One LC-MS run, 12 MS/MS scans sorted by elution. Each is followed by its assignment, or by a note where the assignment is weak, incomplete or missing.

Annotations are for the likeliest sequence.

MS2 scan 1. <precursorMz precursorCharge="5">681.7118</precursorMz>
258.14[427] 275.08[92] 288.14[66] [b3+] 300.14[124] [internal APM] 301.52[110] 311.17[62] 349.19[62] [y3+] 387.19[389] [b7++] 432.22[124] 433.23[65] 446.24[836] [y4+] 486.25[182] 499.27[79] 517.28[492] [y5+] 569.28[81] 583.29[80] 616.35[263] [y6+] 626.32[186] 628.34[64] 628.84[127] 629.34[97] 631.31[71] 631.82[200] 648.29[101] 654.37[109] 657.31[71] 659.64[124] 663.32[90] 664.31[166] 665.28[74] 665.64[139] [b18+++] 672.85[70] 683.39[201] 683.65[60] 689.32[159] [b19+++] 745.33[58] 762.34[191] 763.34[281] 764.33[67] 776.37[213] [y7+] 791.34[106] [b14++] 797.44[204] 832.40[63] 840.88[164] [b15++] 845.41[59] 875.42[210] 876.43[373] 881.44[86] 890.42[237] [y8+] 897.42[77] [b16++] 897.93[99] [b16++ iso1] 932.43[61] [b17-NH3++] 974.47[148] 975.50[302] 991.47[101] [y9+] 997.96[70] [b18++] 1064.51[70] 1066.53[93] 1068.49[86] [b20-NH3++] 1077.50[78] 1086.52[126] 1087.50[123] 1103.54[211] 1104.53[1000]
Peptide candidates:
1. MGVNQDKYDAANHHVISNASC(+57.02)TTNC(+57.02)VAPMAK (confidence 90%)
Bond coverage: 14 of 30; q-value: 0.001; Source protein: Type I glyceraldehyde-3-phosphate dehydrogenase (gap, A0ABY6I3E6); Position in protein: 133-163

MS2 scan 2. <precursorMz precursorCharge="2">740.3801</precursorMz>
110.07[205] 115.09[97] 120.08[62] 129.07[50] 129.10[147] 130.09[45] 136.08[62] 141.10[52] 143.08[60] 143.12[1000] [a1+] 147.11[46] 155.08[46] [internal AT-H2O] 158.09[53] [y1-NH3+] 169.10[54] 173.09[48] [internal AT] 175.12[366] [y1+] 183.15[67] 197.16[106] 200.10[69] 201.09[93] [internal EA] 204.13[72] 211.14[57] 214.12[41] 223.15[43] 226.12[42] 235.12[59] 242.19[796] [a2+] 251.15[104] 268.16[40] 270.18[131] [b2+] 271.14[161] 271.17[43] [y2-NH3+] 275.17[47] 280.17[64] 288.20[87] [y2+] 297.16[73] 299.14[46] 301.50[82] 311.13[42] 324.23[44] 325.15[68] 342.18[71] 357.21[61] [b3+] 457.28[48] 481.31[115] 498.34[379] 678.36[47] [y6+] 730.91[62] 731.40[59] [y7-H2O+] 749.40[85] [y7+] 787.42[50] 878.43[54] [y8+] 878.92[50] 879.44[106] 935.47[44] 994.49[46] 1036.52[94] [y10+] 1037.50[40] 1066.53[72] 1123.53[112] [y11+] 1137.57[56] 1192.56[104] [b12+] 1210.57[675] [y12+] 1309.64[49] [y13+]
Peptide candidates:
1. (+57.02)-LVSSGTEATMSAIR (confidence 85%)
2. anything else (confidence 15%)
Bond coverage: 9 of 13; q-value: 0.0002; Source protein: Glutamate-1-semialdehyde 2,1-aminomutase (hemL, A0ABY6IBV6); Position in protein: 120-133

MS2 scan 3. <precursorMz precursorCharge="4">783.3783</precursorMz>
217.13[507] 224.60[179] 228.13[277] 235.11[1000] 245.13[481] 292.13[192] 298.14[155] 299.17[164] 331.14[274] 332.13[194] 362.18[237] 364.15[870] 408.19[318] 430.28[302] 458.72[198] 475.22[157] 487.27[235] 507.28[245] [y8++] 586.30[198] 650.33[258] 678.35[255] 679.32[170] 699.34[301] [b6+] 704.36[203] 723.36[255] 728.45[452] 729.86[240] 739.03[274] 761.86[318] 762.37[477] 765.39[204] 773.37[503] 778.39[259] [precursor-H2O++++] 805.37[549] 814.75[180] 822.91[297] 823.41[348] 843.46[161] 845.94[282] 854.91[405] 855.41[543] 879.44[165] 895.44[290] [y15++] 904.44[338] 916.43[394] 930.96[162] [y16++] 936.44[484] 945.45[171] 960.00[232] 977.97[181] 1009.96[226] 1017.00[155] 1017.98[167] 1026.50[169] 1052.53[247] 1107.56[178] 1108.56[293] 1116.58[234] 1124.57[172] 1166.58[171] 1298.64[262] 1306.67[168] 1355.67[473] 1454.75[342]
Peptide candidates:
1. VLHDAYPDLN(+0.98)EASAFDQIDKAPEERQR with an M+2 precursor (confidence 50%)
2. VLHDAYPDLNEASAFDQIDKAPEERQR with an M+3 precursor (confidence 5%)
3. anything else (confidence 45%)
Deamidation and a 13C precursor both add about 1 Da.

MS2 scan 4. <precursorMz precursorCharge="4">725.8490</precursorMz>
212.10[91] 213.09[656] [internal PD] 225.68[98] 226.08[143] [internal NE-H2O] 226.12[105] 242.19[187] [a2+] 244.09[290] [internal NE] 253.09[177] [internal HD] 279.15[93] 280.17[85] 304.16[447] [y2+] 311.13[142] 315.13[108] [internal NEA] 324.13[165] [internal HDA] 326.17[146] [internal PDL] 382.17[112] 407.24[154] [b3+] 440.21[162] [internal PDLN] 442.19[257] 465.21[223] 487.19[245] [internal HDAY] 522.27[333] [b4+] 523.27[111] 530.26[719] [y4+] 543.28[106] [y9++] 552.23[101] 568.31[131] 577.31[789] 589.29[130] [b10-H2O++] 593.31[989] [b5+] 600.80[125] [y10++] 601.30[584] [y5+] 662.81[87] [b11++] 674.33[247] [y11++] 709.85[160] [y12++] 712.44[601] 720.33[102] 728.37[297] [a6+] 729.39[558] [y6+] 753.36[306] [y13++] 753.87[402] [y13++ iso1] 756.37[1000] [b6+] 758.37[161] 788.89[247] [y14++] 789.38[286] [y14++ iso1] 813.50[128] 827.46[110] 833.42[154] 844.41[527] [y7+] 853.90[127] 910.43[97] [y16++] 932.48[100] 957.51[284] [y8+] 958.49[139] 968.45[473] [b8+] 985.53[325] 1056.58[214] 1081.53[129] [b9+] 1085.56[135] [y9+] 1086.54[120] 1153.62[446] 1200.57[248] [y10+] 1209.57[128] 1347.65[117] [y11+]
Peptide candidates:
1. (+57.02)-VLHDAYPDLNEASAFDQIDKAPEER (confidence 60%)
2. VLH(+57.02)DAYPDLNEASAFDQIDKAPEER (confidence 15%)
3. anything else (confidence 25%)
Same sequence; the site is what is uncertain.

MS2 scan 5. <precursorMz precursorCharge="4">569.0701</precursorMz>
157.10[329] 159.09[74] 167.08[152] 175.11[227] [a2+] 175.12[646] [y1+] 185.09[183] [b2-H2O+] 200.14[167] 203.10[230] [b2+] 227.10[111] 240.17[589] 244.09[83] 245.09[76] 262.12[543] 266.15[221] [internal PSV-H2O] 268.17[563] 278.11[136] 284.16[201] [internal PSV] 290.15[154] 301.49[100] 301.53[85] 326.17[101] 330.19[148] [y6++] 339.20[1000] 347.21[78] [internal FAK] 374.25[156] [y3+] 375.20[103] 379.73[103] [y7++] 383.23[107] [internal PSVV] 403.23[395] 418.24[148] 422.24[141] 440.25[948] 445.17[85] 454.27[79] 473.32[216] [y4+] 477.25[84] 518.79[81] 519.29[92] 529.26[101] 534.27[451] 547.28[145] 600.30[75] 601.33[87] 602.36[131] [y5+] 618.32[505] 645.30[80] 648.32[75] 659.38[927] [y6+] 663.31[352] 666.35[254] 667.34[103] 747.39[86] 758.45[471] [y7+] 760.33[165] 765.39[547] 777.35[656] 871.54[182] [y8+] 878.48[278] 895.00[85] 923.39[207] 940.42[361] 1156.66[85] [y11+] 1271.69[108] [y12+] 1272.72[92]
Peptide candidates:
1. TTPSVVAFAKN(+0.98)GEVLVGEVAKR (confidence 90%)
Bond coverage: 10 of 21; Source protein: Chaperone protein DnaK (dnaK, A0ABY6IB50); Position in protein: 35-56

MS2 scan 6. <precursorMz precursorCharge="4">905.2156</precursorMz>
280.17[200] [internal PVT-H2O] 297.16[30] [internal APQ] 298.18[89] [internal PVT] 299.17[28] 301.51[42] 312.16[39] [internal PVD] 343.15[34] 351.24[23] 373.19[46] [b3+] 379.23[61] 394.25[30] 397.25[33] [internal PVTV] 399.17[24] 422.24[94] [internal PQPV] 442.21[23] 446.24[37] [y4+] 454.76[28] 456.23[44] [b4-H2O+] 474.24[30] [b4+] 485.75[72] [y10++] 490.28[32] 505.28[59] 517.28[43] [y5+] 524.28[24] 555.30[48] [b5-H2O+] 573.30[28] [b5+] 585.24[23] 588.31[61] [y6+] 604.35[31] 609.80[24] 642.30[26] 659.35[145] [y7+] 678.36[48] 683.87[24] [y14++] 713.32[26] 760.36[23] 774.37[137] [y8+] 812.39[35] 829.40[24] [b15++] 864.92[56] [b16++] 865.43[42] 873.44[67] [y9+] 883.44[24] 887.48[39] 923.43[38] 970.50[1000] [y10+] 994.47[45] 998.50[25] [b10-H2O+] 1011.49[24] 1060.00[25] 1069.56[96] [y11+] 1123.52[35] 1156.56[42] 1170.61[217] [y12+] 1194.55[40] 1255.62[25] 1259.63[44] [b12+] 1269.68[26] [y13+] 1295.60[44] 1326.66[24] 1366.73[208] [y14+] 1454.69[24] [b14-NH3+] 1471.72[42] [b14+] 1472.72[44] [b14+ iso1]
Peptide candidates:
1. IVC(+57.02)TVTGN(+0.98)GLKDPDWAVAGAPQPVTVPVDAAAAAER (confidence 90%)
Bond coverage: 18 of 35; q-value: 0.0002; Source protein: Threonine synthase (thrC, A0ABY6IEM2); Position in protein: 317-352

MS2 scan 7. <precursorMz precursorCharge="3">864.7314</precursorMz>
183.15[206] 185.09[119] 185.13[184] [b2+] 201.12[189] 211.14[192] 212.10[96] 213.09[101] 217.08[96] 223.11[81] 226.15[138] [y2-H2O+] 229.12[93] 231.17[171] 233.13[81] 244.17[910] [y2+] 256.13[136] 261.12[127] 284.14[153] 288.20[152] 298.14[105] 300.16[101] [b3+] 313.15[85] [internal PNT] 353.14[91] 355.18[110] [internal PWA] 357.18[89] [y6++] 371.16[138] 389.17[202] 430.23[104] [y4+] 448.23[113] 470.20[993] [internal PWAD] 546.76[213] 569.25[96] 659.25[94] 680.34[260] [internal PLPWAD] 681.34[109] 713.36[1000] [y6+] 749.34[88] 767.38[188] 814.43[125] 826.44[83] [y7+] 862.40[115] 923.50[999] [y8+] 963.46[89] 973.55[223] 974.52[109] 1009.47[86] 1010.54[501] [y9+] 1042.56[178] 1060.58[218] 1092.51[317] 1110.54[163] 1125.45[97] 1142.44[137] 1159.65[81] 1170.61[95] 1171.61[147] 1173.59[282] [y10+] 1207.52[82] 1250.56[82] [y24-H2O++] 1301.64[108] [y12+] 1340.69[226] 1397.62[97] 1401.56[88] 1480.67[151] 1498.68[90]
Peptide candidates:
1. ALDNDEGPNTGGM(+15.99)GAYSPLPWADPK with an M+3 precursor (confidence 80%)
2. ALDN(+0.98)DEGPNTGGM(+15.99)GAYSPLPWADPK with an M+2 precursor (confidence 10%)
Deamidation and a 13C precursor both add about 1 Da.
Source protein: Phosphoribosylamine--glycine ligase (purD, A0ABY6IAW5); Position in protein: 206-230

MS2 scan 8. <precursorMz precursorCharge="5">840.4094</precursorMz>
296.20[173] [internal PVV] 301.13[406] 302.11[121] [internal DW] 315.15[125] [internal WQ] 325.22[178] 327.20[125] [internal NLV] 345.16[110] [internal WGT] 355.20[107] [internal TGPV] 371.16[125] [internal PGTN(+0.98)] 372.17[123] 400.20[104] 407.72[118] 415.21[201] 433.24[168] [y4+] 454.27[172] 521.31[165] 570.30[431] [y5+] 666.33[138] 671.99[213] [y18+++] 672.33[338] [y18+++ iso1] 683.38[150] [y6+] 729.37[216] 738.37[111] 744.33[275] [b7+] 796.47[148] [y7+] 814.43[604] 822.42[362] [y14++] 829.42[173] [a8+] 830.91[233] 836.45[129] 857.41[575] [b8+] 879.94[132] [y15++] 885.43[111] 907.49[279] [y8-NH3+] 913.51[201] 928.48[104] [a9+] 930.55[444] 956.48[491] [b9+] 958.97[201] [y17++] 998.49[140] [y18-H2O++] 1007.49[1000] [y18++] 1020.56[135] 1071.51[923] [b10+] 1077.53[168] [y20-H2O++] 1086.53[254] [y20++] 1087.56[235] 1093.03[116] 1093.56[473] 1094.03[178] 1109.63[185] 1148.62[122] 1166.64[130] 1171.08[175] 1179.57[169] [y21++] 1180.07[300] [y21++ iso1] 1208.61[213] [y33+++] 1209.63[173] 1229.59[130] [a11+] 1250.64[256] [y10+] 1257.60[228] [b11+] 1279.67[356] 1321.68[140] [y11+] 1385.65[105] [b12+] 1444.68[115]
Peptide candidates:
1. SVDRDGNLVDWQTGPVVWGTPGTN(+0.98)GQHAYYQLIHQGTK with an M+2 precursor (confidence 90%)
Bond coverage: 19 of 37

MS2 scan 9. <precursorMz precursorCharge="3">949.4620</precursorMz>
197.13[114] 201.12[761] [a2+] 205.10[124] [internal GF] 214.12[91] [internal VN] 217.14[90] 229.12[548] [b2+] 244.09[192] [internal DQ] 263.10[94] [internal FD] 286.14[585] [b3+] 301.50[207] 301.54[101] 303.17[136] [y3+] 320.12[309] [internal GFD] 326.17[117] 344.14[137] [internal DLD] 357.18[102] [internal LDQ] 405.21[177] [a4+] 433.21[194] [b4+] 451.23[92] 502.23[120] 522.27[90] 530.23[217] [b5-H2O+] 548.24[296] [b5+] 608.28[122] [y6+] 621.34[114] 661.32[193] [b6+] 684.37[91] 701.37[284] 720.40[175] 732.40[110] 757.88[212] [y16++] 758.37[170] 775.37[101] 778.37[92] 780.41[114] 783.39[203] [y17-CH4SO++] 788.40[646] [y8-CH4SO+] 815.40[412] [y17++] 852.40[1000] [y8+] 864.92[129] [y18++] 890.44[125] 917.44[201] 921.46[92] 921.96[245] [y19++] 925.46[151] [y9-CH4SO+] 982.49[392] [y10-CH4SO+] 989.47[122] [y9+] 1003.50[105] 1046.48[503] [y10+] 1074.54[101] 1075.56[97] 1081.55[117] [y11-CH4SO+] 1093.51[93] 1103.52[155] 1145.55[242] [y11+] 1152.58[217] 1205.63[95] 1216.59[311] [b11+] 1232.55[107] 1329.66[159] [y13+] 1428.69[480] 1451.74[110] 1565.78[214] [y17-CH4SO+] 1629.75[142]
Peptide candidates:
1. DLGFDLDQVNVN(+0.98)GGAIAVGHPFGM(+15.99)TGAR with an M+1 precursor (confidence 90%)
Bond coverage: 16 of 27

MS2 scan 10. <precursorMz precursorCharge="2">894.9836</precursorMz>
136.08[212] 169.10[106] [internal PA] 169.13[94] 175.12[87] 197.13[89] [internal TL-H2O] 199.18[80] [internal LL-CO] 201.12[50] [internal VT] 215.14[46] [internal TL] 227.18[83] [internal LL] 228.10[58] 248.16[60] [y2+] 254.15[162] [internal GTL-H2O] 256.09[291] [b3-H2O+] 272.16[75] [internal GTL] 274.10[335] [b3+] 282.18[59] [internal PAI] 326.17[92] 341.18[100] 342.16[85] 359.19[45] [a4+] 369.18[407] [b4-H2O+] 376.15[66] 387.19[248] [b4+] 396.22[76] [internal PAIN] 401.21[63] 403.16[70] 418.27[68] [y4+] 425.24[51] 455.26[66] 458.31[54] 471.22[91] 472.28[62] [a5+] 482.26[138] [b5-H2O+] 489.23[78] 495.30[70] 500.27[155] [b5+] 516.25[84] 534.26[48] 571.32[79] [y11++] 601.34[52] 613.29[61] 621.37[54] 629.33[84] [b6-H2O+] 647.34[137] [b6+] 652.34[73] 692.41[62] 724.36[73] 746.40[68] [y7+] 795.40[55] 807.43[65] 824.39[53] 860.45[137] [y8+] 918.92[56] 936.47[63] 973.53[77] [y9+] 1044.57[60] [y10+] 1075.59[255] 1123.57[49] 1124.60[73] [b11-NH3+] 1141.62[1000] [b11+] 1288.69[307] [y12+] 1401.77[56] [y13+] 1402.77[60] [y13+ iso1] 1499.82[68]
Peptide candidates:
1. DGTLLFPAINVNDAVTK with an M+1 precursor (confidence 99%)
Bond coverage: 11 of 16; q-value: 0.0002; Source protein: Adenosylhomocysteinase (ahcY, A0ABY6I9L0); Position in protein: 222-238

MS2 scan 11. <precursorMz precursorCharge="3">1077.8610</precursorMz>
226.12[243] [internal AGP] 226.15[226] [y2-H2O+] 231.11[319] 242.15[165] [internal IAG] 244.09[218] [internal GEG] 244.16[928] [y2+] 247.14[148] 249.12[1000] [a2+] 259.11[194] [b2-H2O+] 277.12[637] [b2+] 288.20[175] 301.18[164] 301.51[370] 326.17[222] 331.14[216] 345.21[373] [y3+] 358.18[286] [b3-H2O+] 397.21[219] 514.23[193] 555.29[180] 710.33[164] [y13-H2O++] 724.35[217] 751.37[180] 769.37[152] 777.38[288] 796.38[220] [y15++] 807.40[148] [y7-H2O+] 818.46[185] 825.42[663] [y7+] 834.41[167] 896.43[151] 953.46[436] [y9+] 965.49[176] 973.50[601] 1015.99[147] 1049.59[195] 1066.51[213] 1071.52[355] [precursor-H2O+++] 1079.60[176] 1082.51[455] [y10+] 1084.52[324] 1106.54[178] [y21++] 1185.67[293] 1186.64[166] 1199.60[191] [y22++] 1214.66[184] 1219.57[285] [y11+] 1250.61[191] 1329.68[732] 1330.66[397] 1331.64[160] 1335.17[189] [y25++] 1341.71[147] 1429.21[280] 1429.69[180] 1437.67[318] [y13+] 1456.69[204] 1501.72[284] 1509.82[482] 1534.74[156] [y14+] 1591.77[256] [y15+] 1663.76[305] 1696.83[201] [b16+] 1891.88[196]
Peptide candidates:
1. EFVGEGITWAHLDIAGPAFHEGAPYGYTPK with an M+1 precursor (confidence 90%)
Bond coverage: 13 of 29; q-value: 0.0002

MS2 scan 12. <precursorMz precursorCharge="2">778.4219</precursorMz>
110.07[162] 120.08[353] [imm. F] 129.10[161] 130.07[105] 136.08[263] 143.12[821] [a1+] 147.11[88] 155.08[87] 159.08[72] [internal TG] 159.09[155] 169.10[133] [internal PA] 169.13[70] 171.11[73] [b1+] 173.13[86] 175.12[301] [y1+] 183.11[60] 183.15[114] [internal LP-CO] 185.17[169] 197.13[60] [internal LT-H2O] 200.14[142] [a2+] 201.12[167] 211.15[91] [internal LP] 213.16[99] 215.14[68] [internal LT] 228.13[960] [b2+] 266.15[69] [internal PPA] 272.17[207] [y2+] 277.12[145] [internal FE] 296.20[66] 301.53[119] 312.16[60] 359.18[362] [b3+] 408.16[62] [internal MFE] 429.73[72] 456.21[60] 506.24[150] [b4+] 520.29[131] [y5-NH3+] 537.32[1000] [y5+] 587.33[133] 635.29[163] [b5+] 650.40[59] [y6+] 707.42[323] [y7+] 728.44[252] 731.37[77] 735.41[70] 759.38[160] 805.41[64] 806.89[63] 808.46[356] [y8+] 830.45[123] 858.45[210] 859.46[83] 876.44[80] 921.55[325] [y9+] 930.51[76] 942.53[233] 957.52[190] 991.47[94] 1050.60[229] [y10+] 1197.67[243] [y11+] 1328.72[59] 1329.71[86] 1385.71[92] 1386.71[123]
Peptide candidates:
1. (+57.02)-LGMFELTGLPPAPR (confidence 75%)
2. anything else (confidence 25%)

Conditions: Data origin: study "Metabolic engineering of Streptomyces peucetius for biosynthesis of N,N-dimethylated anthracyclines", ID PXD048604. Species sampled: Streptomyces peucetius subsp. caesius. The proteins underwent trypsin digestion. The instrument was Q Exactive HF, and the fragmentation method was HCD.